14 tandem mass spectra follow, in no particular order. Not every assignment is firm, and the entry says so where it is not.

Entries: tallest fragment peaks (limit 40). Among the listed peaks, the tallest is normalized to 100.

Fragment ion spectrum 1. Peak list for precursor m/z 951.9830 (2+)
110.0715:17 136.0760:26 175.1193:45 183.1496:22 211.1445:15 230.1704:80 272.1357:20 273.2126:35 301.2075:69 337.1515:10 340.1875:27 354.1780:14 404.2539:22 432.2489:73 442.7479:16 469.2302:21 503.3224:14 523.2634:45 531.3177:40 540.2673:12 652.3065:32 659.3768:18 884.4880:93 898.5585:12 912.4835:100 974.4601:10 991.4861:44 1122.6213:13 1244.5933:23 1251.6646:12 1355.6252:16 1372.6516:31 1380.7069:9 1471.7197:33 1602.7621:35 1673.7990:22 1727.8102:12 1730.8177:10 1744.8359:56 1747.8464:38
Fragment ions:
imm. Y: 136.0760
y1: 175.1193
int PI-CO: 183.1496
int PI: 211.1445
tag ion: 230.1704
y2-NH3: 272.1357
a1: 273.2126
b1: 301.2075
int PIE: 340.1875
a2: 404.2539
b2: 432.2489
int PIEE: 469.2302
a3: 503.3224
y4: 523.2634
b3: 531.3177
int PIEEA: 540.2673
y5: 652.3065
b4: 659.3768
a7: 884.4880
b7: 912.4835
y8-NH3: 974.4601
y8: 991.4861
b9: 1122.6213
y11: 1244.5933
b10: 1251.6646
y12-NH3: 1355.6252
y12: 1372.6516
b11: 1380.7069
y13: 1471.7197
y14: 1602.7621
Rank 1: (+229.16)-AMVQD(-18.01)GVPIEEAYNR
Chance of being right: 0.85
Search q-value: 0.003

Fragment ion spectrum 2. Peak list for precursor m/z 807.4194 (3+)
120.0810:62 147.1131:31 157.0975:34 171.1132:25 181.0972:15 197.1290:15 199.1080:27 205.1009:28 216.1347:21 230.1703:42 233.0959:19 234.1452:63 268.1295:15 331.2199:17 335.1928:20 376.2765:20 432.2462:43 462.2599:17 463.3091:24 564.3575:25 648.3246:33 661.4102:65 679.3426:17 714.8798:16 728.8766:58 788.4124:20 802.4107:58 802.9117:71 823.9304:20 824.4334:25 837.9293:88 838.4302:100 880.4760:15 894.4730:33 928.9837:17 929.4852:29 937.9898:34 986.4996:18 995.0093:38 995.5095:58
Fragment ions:
imm. F: 120.0810
a2: 205.1009
tag ion: 230.1703
b2: 233.0959
y1: 376.2765
y2: 463.3091
y3: 564.3575
y4: 661.4102
Rank 1: TMADNNERPVVFALSNPTSK(+229.16)
Chance of being right: 0.90
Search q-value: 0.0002

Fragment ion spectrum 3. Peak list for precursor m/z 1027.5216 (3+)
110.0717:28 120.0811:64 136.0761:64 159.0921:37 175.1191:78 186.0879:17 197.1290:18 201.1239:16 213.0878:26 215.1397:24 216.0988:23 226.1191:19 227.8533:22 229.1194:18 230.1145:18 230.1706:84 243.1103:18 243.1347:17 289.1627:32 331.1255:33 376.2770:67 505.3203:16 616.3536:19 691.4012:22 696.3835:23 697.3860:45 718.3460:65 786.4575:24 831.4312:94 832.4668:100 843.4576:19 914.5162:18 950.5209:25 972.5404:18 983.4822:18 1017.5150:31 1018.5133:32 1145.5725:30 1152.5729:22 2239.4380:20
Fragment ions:
imm. Y: 136.0761
imm. W: 159.0921
tag ion: 230.1706
y1: 376.2770
y2: 505.3203
y3-H2O: 616.3536
b4: 718.3460
b5: 831.4312
y5: 832.4668
b6: 1017.5150
b6 13C: 1018.5133
b7: 1145.5725
Rank 1: (+229.16)-TEEELWQNQNYLLELDPTEEK(+229.16) as its M+1 isotope
Chance of being right: 0.85
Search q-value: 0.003

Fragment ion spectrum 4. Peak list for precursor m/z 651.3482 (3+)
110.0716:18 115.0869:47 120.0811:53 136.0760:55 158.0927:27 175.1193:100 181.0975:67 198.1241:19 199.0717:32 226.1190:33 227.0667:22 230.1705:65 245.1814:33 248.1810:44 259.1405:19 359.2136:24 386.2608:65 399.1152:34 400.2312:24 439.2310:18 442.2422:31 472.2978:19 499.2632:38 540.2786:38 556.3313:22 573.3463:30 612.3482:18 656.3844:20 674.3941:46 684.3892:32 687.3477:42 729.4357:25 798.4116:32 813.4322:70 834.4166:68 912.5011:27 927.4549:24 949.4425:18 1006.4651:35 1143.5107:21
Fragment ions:
imm. Y: 136.0760
y1-NH3: 158.0927
y1: 175.1193
tag ion: 230.1705
b1: 359.2136
b2: 472.2978
b3: 573.3463
b4-H2O: 656.3844
b4: 674.3941
Rank 1: (+229.16)-ELTTPQASTEYVINR as its M+1 isotope
Chance of being right: 0.60
Other possibilities: (+229.16)-ELTTPQASTEYVIN(+0.98)R 0.05

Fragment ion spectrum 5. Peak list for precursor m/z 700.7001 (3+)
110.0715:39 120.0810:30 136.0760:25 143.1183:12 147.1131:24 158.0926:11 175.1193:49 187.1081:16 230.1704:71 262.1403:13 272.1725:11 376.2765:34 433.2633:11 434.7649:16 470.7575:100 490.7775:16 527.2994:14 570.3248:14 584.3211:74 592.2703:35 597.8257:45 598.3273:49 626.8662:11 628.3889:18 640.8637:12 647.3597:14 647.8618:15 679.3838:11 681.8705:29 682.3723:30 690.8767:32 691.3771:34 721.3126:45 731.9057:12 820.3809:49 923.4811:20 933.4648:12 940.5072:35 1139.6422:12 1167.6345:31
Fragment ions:
y1-NH3: 158.0926
y1: 175.1193
tag ion: 230.1704
b7^2: 470.7575
b8^2: 527.2994
b9^2: 584.3211
y6: 592.2703
b10^2: 640.8637
y7: 721.3126
y8: 820.3809
b7-NH3: 923.4811
y9: 933.4648
b7: 940.5072
a9: 1139.6422
b9: 1167.6345
Rank 1: (+229.16)-VRVN(-17.03)GSDLNIVESGSGER
Chance of being right: 0.35

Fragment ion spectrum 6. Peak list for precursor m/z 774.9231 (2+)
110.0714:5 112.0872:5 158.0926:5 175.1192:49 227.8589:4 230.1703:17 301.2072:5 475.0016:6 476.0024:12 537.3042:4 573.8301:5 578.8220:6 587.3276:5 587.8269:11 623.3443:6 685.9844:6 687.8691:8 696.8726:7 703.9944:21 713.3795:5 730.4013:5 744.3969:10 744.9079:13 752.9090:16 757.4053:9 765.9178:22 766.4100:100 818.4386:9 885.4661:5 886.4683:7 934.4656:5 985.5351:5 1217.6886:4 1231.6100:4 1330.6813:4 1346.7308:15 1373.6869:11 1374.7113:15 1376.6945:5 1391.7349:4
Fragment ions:
imm. R-NH3: 112.0872
y1-NH3: 158.0926
y1: 175.1192
tag ion: 230.1703
b1: 301.2072
b10^2: 587.3276
b10^2 13C: 587.8269
b5-NH3: 713.3795
b5: 730.4013
precursor-NH3^2: 765.9178
y8: 818.4386
b7-NH3: 885.4661
b7-NH3 13C: 886.4683
Rank 1: (+229.16)-ASARDTAVATAER as its M+1 isotope
Chance of being right: 0.80

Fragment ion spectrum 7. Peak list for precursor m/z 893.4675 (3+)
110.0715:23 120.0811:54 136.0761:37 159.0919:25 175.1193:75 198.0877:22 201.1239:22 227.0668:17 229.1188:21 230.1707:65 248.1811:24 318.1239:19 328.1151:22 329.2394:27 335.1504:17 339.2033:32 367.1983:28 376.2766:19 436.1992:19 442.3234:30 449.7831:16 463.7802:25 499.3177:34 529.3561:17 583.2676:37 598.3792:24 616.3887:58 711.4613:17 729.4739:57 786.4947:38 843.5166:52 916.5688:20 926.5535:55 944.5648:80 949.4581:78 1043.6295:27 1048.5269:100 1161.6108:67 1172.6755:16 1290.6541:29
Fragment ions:
imm. F: 120.0811
y1: 175.1193
int IS: 201.1239
int VE: 229.1188
tag ion: 230.1707
y2-NH3: 318.1239
b1: 329.2394
y2: 335.1504
int LVD(-18.01)G: 367.1983
y3: 436.1992
b2: 442.3234
b3: 529.3561
y4: 583.2676
b4-H2O: 598.3792
b4: 616.3887
b5-H2O: 711.4613
b5: 729.4739
b6: 786.4947
b7: 843.5166
a8: 916.5688
b8-H2O: 926.5535
b8: 944.5648
y8: 949.4581
b9: 1043.6295
y9: 1048.5269
y10: 1161.6108
b10: 1172.6755
y11: 1290.6541
Rank 1: (+229.16)-VISSLGGTVEDTELVD(-18.01)GLVFTC(+57.02)R
Chance of being right: 0.85
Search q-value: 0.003

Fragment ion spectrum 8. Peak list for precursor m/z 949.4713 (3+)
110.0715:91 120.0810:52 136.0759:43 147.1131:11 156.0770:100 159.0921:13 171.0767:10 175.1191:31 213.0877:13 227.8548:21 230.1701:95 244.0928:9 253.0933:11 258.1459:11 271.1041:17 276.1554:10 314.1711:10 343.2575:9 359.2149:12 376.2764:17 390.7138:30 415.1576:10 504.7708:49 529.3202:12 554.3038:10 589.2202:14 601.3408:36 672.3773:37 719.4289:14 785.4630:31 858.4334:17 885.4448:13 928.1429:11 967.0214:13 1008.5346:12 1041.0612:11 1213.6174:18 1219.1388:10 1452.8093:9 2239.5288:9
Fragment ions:
imm. H: 110.0715
imm. F: 120.0810
imm. Y: 136.0759
y1: 156.0770
tag ion: 230.1701
int DQ: 244.0928
y2-H2O: 253.0933
y2: 271.1041
int LEA: 314.1711
b1: 359.2149
y4: 415.1576
y6: 589.2202
b3: 601.3408
b4: 672.3773
b5: 785.4630
b9-CH4SO: 1213.6174
Rank 1: (+229.16)-ELEALM(+15.99)TEDQYK(+229.16)AFLSSSGDH as its M+1 isotope
Chance of being right: 0.90
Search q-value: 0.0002

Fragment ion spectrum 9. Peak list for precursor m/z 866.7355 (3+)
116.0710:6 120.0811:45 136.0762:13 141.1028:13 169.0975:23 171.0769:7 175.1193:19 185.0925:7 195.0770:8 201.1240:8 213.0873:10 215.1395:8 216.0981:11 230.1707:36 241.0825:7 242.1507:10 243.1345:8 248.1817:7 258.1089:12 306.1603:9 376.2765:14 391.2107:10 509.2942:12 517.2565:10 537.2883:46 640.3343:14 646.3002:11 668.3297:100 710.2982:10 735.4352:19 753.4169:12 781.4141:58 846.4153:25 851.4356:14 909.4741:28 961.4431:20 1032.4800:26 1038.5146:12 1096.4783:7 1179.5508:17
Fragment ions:
imm. F: 120.0811
imm. Y: 136.0762
y1: 175.1193
int SI: 201.1240
int IE-CO: 215.1395
int SQ: 216.0981
tag ion: 230.1707
int LQ: 242.1507
int IE: 243.1345
int QE: 258.1089
y2: 306.1603
a3: 509.2942
y4-CH4SO: 517.2565
b3: 537.2883
a4: 640.3343
y5-CH4SO: 646.3002
b4: 668.3297
y5: 710.2982
a5: 753.4169
b5: 781.4141
y7-CH4SO: 846.4153
b6: 909.4741
y8-CH4SO: 961.4431
y9-CH4SO: 1032.4800
b7: 1038.5146
y9: 1096.4783
y10-CH4SO: 1179.5508
Rank 1: (+229.16)-SGYMLQETSQFADSIEQM(+15.99)MR as its M+1 isotope
Chance of being right: 0.85
Other possibilities: (+229.16)-SGYMLQETSQFADSIEQMM(+15.99)R as its M+1 isotope 0.05
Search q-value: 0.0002

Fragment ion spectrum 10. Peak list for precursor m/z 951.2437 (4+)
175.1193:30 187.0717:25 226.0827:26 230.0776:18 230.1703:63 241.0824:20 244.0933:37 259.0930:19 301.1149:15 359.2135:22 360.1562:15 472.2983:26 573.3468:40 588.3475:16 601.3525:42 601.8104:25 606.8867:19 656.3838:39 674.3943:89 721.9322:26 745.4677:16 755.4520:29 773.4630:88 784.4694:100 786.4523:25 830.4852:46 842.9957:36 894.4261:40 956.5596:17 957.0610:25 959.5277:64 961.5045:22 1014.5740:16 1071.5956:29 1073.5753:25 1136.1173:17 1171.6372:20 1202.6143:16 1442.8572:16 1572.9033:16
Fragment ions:
y1: 175.1193
int GE: 187.0717
int EN-H2O: 226.0827
int ND: 230.0776
tag ion: 230.1703
int EE-H2O: 241.0824
int EN: 244.0933
int EE: 259.0930
int GEN: 301.1149
b1: 359.2135
b2: 472.2983
b3: 573.3468
y5: 588.3475
y9^2: 606.8867
b4-H2O: 656.3838
b4: 674.3943
y11^2: 721.9322
a5: 745.4677
b5-H2O: 755.4520
b5: 773.4630
y7: 784.4694
y12^2: 786.4523
b6: 830.4852
y13^2: 842.9957
y15^2: 956.5596
y15^2 13C: 957.0610
b7: 959.5277
b8: 1073.5753
b9: 1202.6143
y11: 1442.8572
Rank 1: (+229.16)-ELTTVGENEEEAENDNLLETEAK(+229.16)PVTIQAR as its M+1 isotope
Chance of being right: 0.85
Other possibilities: (+229.16)-ELTTVGENEEEAEN(+0.98)DNLLETEAK(+229.16)PVTIQAR 0.05; (+229.16)-ELTTVGENEEEAENDN(+0.98)LLETEAK(+229.16)PVTIQAR 0.05
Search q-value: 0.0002

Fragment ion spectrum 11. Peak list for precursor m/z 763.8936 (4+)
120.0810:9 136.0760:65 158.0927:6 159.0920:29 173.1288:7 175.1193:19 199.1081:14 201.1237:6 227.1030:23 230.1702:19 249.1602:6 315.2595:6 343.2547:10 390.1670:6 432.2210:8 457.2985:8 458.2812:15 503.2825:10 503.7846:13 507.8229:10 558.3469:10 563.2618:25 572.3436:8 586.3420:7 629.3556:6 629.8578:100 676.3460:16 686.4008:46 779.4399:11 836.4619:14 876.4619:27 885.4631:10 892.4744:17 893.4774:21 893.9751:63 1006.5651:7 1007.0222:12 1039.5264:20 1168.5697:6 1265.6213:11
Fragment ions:
imm. Y: 136.0760
y1-NH3: 158.0927
imm. W: 159.0920
int LS-CO: 173.1288
y1: 175.1193
int PE-CO: 199.1081
int LS: 201.1237
int PE: 227.1030
tag ion: 230.1702
a1: 315.2595
b1: 343.2547
int PEY: 390.1670
y3: 432.2210
b2: 458.2812
b5^2: 507.8229
a3: 558.3469
y4: 563.2618
b6^2: 572.3436
b3: 586.3420
b7^2: 629.8578
y5: 676.3460
b8^2: 686.4008
b9^2: 779.4399
b10^2: 836.4619
y7: 876.4619
b11-NH3^2: 885.4631
b11^2: 893.9751
b13^2: 1007.0222
y8: 1039.5264
y9: 1168.5697
y10: 1265.6213
Rank 1: (+229.16)-IDQAK(+229.16)EDLWNDPEYLSLMQER as its M+1 isotope
Chance of being right: 0.99
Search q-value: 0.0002

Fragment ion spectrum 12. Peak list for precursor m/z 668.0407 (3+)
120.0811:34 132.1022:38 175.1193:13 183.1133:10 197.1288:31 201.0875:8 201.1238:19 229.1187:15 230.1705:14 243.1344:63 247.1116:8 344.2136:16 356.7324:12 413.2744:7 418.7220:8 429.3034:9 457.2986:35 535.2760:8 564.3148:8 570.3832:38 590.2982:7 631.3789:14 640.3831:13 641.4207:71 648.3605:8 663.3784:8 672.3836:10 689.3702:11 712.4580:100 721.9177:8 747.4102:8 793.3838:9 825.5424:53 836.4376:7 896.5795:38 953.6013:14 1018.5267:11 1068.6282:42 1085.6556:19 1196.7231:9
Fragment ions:
y1: 132.1022
tag ion: 230.1705
y2-H2O: 243.1344
b11-H2O^2: 663.3784
b11^2: 672.3836
b12^2: 721.9177
b10: 1196.7231
Rank 1: NILAALAGDK(+229.16)M(+15.99)VAEVEL
Chance of being right: 0.70

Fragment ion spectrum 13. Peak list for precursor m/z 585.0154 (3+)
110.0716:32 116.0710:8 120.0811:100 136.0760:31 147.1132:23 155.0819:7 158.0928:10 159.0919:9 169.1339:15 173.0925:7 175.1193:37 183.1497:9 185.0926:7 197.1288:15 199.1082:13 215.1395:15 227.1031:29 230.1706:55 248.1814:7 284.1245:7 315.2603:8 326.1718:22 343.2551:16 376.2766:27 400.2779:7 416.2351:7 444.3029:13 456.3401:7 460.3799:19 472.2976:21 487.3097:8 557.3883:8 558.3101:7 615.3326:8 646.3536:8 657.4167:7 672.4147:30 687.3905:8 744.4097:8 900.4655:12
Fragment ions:
y1-NH3: 158.0928
y1: 175.1193
tag ion: 230.1706
a1: 315.2603
b1: 343.2551
b2: 444.3029
b3: 557.3883
b4: 672.4147
Rank 1: (+229.16)-ITLDPVENGPVVLR as its M+2 isotope
Chance of being right: 0.70

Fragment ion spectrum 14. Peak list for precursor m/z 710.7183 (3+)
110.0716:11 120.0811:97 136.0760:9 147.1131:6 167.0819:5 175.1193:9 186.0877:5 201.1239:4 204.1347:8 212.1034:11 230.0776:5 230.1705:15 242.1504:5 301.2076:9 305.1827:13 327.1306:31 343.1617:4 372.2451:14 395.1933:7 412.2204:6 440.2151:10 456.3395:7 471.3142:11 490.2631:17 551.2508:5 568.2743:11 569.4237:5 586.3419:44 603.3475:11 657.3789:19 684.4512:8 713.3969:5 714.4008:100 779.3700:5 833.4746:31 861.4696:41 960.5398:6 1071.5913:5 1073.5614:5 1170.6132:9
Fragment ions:
y1: 175.1193
tag ion: 230.1705
b2: 456.3395
b3: 569.4237
b4: 684.4512
b8: 1071.5913
Rank 1: (+229.16)-LLLDQGSDINAQIETNR as its M+1 isotope
Chance of being right: 0.65

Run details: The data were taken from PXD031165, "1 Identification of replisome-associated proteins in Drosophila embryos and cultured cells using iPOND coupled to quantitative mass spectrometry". Sample: Drosophila melanogaster. iPOND (isolation of proteins on nascent DNA) coupled to TMT quantitative proteomics was used to identify replication fork-associated proteins in post-MZT Drosophila embryos and cultured S2 cells. EdU pulse-labelled samples were compared with thymidine chase controls across biological replicates multiplexed in one TMT experiment per system. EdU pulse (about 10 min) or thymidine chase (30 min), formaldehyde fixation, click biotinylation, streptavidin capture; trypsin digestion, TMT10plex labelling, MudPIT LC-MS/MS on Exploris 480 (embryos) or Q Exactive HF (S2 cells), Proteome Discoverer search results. Peptides were produced with trypsin as the protease. These are HCD spectra.